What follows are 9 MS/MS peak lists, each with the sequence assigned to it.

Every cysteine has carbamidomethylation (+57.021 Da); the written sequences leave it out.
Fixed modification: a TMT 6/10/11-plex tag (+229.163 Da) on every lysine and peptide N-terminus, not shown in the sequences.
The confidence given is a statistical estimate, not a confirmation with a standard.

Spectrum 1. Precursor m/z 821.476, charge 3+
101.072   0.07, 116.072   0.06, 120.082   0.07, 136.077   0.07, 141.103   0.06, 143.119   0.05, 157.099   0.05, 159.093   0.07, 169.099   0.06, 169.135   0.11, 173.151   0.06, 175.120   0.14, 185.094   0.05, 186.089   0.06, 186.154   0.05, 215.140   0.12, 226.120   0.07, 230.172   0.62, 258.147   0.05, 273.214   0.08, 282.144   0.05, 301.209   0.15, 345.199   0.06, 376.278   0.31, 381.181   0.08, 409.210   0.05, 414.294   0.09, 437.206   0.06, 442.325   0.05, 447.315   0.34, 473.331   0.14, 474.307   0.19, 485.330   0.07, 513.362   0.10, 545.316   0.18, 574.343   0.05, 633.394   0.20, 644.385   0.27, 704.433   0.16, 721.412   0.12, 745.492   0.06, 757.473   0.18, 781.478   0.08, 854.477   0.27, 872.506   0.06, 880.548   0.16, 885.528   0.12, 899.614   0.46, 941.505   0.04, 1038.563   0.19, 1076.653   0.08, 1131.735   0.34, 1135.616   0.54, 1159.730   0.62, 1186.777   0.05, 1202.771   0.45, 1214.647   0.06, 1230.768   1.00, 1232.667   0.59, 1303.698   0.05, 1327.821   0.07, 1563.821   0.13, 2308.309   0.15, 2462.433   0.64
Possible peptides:
* ALAGKPYAPPPSPPADVLSR [0.99]
Protein match: Glucan biosynthesis protein D (H16_B1721, Q0K0G8) | Protein positions: 51-70 | Species: Cupriavidus necator
What each peak is: [(175.120, "y1"), (474.307, "y4"), (854.477, "y8"), (941.505, "y9"), (1038.563, "y10"), (1135.616, "y11"), (1232.667, "y12"), (1303.698, "y13"), (1563.821, "y15"), (721.412, "y19(3+)"), (301.209, "b1"), (414.294, "b2"), (485.330, "b3"), (899.614, "b5"), (1159.730, "b7"), (1230.768, "b8"), (1327.821, "b9"), (1214.647, "y12-H2O"), (704.433, "b10-NH3(2+)"), (273.214, "a1"), (1131.735, "a7"), (1202.771, "a8"), (2462.433, "parent"), (141.103, "AP-CO internal"), (157.099, "PS-CO internal"), (169.099, "AP internal"), (185.094, "PS internal"), (282.144, "PPS internal"), (381.181, "PPAD internal"), (136.077, "immonium Y"), (230.172, "whole tag")]

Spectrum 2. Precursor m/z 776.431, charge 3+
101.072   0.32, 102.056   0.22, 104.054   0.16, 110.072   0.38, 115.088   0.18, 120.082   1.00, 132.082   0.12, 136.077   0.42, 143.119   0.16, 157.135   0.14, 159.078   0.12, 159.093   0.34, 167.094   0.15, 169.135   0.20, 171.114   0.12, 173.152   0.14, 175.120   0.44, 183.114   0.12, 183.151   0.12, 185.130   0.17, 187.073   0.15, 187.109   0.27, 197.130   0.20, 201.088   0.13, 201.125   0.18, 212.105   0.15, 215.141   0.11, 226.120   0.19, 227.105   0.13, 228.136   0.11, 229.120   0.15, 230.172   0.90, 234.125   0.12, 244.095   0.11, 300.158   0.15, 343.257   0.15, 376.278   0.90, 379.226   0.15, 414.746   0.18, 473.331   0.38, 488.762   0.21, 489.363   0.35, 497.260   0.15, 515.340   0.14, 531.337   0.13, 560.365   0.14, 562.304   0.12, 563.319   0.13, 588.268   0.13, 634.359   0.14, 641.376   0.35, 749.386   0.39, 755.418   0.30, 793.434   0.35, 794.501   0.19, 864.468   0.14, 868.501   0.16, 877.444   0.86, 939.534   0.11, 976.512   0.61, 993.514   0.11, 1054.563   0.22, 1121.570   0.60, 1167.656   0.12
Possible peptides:
* FWADQVLALDAINPQVAAR [0.99]
Protein match: Aminopeptidase N (pepN, Q0KCX9) | Protein positions: 834-852 | Species: Cupriavidus necator
What each peak is: [(175.120, "y1"), (641.376, "y6"), (755.418, "y7"), (868.501, "y8"), (939.534, "y9"), (1054.563, "y10"), (1167.656, "y11"), (563.319, "b2"), (634.359, "b3"), (749.386, "b4"), (877.444, "b5"), (976.512, "b6"), (300.158, "ALD internal"), (101.072, "immonium Q"), (120.082, "immonium F"), (159.093, "immonium W"), (230.172, "whole tag")]

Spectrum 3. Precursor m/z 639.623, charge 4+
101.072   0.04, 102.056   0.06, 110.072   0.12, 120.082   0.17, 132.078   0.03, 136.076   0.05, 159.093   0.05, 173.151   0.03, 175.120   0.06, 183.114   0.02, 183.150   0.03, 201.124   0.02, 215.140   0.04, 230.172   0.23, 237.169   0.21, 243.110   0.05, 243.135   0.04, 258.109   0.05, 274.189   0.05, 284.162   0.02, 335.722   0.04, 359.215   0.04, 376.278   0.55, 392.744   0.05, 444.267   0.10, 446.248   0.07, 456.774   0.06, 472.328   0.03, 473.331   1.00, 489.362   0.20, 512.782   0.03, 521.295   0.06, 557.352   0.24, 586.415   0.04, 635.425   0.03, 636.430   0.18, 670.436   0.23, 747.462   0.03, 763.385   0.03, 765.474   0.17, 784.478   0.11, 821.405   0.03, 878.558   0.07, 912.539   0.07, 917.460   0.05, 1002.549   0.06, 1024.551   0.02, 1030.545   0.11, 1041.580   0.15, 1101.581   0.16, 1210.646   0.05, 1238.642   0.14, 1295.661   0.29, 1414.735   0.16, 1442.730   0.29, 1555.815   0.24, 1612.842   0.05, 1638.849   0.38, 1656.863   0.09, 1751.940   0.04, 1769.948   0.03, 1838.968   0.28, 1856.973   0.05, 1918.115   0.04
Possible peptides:
* ESPYGGPIAHGFLTLSLLPK [0.99]
Protein match: Acyl dehydratase (H16_A1070, Q0KCR0) | Protein positions: 54-73 | Species: Cupriavidus necator
What each peak is: [(376.278, "y1"), (473.331, "y2"), (237.169, "y2(2+)"), (586.415, "y3"), (359.215, "b1"), (446.248, "b2"), (763.385, "b5"), (917.460, "b7"), (1030.545, "b8"), (1101.581, "b9"), (1238.642, "b10"), (1295.661, "b11"), (1442.730, "b12"), (1555.815, "b13"), (1656.863, "b14"), (1769.948, "b15"), (1856.973, "b16"), (1638.849, "b14-H2O"), (1751.940, "b15-H2O"), (1838.968, "b16-H2O"), (1002.549, "a8"), (1210.646, "a10"), (1414.735, "a12"), (183.114, "LS-H2O internal"), (201.124, "LS internal"), (215.140, "LT internal"), (102.056, "immonium E"), (110.072, "immonium H"), (120.082, "immonium F"), (136.076, "immonium Y"), (230.172, "whole tag")]

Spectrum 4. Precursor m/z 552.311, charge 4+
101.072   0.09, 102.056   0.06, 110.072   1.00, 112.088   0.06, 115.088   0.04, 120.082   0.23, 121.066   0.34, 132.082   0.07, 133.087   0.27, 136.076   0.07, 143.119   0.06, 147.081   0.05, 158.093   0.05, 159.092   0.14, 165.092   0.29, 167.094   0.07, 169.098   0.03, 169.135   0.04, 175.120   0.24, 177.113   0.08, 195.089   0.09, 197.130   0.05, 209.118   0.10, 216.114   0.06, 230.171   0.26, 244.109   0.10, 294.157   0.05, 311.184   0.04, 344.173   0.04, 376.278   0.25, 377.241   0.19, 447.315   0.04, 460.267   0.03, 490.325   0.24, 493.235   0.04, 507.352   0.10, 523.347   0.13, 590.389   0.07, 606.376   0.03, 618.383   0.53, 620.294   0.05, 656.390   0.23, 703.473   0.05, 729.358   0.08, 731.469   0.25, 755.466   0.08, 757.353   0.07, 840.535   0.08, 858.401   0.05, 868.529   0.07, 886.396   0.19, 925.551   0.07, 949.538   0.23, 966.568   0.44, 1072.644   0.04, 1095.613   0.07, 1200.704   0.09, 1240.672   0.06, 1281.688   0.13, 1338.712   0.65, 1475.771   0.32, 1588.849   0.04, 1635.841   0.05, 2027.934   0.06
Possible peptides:
* FLQLHGWEPGRPVVWR [0.99]
Protein match: Lytic murein transglycosylase B (mltB, Q0KDG6) | Protein positions: 255-270 | Species: Cupriavidus necator
What each peak is: [(175.120, "y1"), (460.267, "y3"), (656.390, "y5"), (966.568, "y8"), (1095.613, "y9"), (1281.688, "y10"), (1338.712, "y11"), (1475.771, "y12"), (1588.849, "y13"), (377.241, "b1"), (490.325, "b2"), (618.383, "b3"), (731.469, "b4"), (868.529, "b5"), (925.551, "b6"), (1240.672, "b8"), (158.093, "y1-NH3"), (344.173, "y2-NH3"), (949.538, "y8-NH3"), (590.389, "a3"), (703.473, "a4"), (840.535, "a5"), (167.094, "HG-CO internal"), (169.135, "PV-CO internal"), (195.089, "HG internal"), (197.130, "PV internal"), (216.114, "GW-CO internal"), (244.109, "GW internal"), (311.184, "PGR internal"), (606.376, "PGRPVV internal"), (101.072, "immonium Q"), (102.056, "immonium E"), (110.072, "immonium H"), (112.088, "immonium R-NH3"), (120.082, "immonium F"), (159.092, "immonium W"), (230.171, "whole tag")]

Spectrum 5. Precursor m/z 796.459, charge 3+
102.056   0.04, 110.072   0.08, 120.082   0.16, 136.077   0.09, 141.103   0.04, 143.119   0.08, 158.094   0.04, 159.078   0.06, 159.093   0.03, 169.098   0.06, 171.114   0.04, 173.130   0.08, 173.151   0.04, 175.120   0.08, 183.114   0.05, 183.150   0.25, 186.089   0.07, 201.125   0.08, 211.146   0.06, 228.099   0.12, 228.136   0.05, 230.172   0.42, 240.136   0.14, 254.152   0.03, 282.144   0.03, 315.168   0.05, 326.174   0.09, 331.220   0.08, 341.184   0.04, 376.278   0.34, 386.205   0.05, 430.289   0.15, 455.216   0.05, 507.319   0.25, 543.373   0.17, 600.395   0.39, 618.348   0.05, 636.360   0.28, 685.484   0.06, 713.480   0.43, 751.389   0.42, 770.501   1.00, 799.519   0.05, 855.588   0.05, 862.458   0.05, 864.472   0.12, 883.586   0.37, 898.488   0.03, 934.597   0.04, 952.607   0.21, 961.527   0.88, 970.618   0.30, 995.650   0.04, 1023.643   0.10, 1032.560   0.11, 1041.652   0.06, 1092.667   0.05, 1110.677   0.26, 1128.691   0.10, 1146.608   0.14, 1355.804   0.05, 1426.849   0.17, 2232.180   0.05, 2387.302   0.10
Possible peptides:
* TVLGLGLSASLNAPIDEMK [0.99]
Protein match: Carboxyltransferase (H16_A0177, Q0KF92) | Protein positions: 511-529 | Species: Cupriavidus necator
What each peak is: [(376.278, "y1"), (507.319, "y2"), (636.360, "y3"), (751.389, "y4"), (864.472, "y5"), (961.527, "y6"), (1032.560, "y7"), (1146.608, "y8"), (331.220, "b1"), (430.289, "b2"), (543.373, "b3"), (600.395, "b4"), (713.480, "b5"), (770.501, "b6"), (883.586, "b7"), (970.618, "b8"), (1041.652, "b9"), (1128.691, "b10"), (1355.804, "b12"), (1426.849, "b13"), (618.348, "y3-H2O"), (952.607, "b8-H2O"), (1023.643, "b9-H2O"), (1110.677, "b10-H2O"), (685.484, "a5"), (855.588, "a7"), (141.103, "AP-CO internal"), (143.119, "LG-CO internal"), (158.094, "NA-CO internal"), (159.078, "SA internal"), (169.098, "AP internal"), (171.114, "LG internal"), (173.130, "LS-CO internal"), (183.114, "LS-H2O internal"), (183.150, "PI-CO internal"), (186.089, "NA internal"), (201.125, "LS internal"), (211.146, "PI internal"), (228.136, "LN internal"), (315.168, "SLN internal"), (326.174, "PID internal"), (386.205, "ASLN internal"), (455.216, "PIDE internal"), (102.056, "immonium E"), (230.172, "whole tag")]

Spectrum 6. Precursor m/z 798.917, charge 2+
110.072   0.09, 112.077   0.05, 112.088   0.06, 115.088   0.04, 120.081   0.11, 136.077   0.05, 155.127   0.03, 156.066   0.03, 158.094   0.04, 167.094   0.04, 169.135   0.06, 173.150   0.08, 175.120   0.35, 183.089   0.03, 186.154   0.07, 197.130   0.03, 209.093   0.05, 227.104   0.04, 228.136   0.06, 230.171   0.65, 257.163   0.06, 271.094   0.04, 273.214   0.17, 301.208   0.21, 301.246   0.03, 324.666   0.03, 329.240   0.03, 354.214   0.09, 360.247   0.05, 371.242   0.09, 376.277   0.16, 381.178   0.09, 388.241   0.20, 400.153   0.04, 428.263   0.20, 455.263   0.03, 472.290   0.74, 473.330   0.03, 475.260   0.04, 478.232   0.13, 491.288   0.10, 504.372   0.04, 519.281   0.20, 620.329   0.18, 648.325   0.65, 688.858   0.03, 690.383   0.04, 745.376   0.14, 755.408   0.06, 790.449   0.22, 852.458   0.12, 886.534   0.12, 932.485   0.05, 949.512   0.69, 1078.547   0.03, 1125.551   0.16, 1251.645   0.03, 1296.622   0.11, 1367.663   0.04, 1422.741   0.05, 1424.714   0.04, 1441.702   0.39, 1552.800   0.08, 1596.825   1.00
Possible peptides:
* ASMEPPPADTPVR [0.99]
Protein match: Anti-sigma factor (prtR, Q0K0G3) | Protein positions: 53-65 | Species: Cupriavidus necator
What each peak is: [(175.120, "y1"), (371.242, "y3"), (472.290, "y4"), (755.408, "y7"), (852.458, "y8"), (949.512, "y9"), (475.260, "y9(2+)"), (1078.547, "y10"), (1296.622, "y12"), (301.208, "b1"), (388.241, "b2"), (519.281, "b3"), (648.325, "b4"), (745.376, "b5"), (1125.551, "b9"), (158.094, "y1-NH3"), (257.163, "y2-NH3"), (354.214, "y3-NH3"), (455.263, "y4-NH3"), (932.485, "y9-NH3"), (273.214, "a1"), (360.247, "a2"), (491.288, "a3"), (620.329, "a4"), (1596.825, "parent"), (169.135, "PV-CO internal"), (197.130, "PV internal"), (209.093, "EP-H2O internal"), (227.104, "EP internal"), (381.178, "PPAD internal"), (478.232, "PPPAD internal"), (112.088, "immonium R-NH3"), (230.171, "whole tag")]

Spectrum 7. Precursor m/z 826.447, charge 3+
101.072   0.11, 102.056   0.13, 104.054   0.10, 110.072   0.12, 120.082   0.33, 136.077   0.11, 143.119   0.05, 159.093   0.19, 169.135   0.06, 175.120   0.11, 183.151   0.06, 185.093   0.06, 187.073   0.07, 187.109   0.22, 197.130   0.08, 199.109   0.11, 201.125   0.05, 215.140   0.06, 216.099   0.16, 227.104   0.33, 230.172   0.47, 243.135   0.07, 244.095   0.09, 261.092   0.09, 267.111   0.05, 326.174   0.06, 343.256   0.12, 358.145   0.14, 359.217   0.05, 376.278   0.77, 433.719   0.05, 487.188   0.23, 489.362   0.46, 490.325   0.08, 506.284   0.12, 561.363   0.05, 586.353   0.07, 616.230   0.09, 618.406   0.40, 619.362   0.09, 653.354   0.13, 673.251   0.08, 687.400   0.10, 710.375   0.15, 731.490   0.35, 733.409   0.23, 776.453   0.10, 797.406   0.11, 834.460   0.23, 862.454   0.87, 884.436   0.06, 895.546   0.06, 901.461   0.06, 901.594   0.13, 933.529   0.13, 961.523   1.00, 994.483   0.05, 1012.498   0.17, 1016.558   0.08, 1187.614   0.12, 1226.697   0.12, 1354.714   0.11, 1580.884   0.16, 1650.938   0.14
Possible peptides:
* LFENEVPEMEEGLLEIK [0.99]
Protein match: Transcription termination/antitermination protein NusA (nusA, A0A1U9UPH7) | Protein positions: 210-226 | Species: Cupriavidus necator
What each peak is: [(376.278, "y1"), (489.362, "y2"), (618.406, "y3"), (731.490, "y4"), (901.594, "y6"), (343.256, "b1"), (490.325, "b2"), (619.362, "b3"), (733.409, "b4"), (862.454, "b5"), (961.523, "b6"), (1187.614, "b8"), (834.460, "a5"), (933.529, "a6"), (169.135, "VP-CO internal"), (187.073, "EG internal"), (197.130, "VP internal"), (199.109, "PE-CO internal"), (215.140, "LE-CO internal"), (216.099, "EN-CO internal"), (227.104, "PE internal"), (243.135, "LE internal"), (244.095, "EN internal"), (261.092, "EM internal"), (326.174, "EVP internal"), (358.145, "PEM internal"), (487.188, "PEME internal"), (616.230, "PEMEE internal"), (673.251, "PEMEEG internal"), (102.056, "immonium E"), (104.054, "immonium M"), (120.082, "immonium F"), (230.172, "whole tag")]

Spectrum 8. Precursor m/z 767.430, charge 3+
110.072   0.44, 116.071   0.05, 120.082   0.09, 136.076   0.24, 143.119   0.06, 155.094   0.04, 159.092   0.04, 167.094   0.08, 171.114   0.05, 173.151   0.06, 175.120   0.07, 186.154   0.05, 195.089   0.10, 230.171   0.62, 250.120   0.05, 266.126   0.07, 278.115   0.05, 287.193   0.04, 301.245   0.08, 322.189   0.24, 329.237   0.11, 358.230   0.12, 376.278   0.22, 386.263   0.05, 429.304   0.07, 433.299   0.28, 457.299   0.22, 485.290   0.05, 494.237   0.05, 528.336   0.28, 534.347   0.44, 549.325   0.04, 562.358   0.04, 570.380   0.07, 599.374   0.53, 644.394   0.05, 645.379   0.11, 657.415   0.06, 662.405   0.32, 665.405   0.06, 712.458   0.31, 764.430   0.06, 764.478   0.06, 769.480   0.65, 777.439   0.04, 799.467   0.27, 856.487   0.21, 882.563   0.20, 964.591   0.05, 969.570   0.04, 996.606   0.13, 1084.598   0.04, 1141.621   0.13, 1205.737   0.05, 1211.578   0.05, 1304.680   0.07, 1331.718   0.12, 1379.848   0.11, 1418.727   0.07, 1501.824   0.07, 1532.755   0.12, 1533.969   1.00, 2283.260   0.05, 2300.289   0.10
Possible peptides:
* GAVAALGINYGDLGHQTGK [0.99]
Protein match: ABC transporter substrate-binding protein (H16_A1399, Q0KBT6) | Protein positions: 256-274 | Species: Cupriavidus necator
What each peak is: [(376.278, "y1"), (433.299, "y2"), (534.347, "y3"), (662.405, "y4"), (799.467, "y5"), (856.487, "y6"), (969.570, "y7"), (485.290, "y7(2+)"), (1084.598, "y8"), (1141.621, "y9"), (1304.680, "y10"), (1418.727, "y11"), (287.193, "b1"), (358.230, "b2"), (457.299, "b3"), (528.336, "b4"), (599.374, "b5"), (712.458, "b6"), (769.480, "b7"), (882.563, "b8"), (996.606, "b9"), (1331.718, "b12"), (1501.824, "b14"), (644.394, "y4-H2O"), (645.379, "y4-NH3"), (429.304, "a3"), (2300.289, "parent"), (143.119, "AV-CO internal"), (167.094, "GH-CO internal"), (171.114, "AV internal"), (195.089, "GH internal"), (250.120, "NY-CO internal"), (266.126, "HQ internal"), (278.115, "NY internal"), (110.072, "immonium H"), (136.076, "immonium Y"), (230.171, "whole tag")]

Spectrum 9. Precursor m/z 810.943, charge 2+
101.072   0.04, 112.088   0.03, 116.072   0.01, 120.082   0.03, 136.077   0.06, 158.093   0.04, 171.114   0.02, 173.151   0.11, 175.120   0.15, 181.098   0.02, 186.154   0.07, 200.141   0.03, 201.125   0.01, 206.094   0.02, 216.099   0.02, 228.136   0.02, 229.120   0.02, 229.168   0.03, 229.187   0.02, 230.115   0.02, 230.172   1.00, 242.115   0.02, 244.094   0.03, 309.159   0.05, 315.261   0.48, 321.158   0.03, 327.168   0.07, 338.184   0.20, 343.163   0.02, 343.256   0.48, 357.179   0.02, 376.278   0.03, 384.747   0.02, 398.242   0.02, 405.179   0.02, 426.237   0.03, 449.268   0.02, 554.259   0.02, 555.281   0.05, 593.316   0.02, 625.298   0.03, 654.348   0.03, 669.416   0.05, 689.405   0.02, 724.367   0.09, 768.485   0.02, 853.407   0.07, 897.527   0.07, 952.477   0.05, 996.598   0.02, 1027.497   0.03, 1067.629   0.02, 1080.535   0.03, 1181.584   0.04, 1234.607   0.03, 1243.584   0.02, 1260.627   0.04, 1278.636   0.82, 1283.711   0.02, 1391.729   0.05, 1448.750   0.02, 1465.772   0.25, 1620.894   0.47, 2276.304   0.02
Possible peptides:
* IPTQVEVASEYR [0.99]
Protein match: Glutamine--fructose-6-phosphate aminotransferase [isomerizing] (glmS, Q0KF06) | Protein positions: 323-334 | Species: Cupriavidus necator
What each peak is: [(175.120, "y1"), (338.184, "y2"), (554.259, "y4"), (625.298, "y5"), (724.367, "y6"), (853.407, "y7"), (952.477, "y8"), (1080.535, "y9"), (1181.584, "y10"), (1278.636, "y11"), (343.256, "b1"), (669.416, "b4"), (768.485, "b5"), (897.527, "b6"), (996.598, "b7"), (1067.629, "b8"), (1283.711, "b10"), (158.093, "y1-NH3"), (321.158, "y2-NH3"), (1260.627, "y11-H2O"), (315.261, "a1"), (1620.894, "parent"), (171.114, "VA internal"), (200.141, "QV-CO internal"), (201.125, "VE-CO internal"), (228.136, "QV internal"), (229.120, "VE internal"), (230.115, "TQ internal"), (309.159, "PTQ-H2O internal"), (327.168, "PTQ internal"), (357.179, "QVE internal"), (426.237, "PTQV internal"), (555.281, "PTQVE internal"), (654.348, "PTQVEV internal"), (101.072, "immonium Q"), (112.088, "immonium R-NH3"), (136.077, "immonium Y"), (230.172, "whole tag")]

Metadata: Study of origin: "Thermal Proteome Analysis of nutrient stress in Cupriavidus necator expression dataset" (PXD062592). Taxon: Cupriavidus necator H16. Peptides were produced with trypsin as the protease. Acquisition instrument: Q Exactive. The peak lists were processed by MaxQuant, which moves fragments of known charge to their 1+ m/z.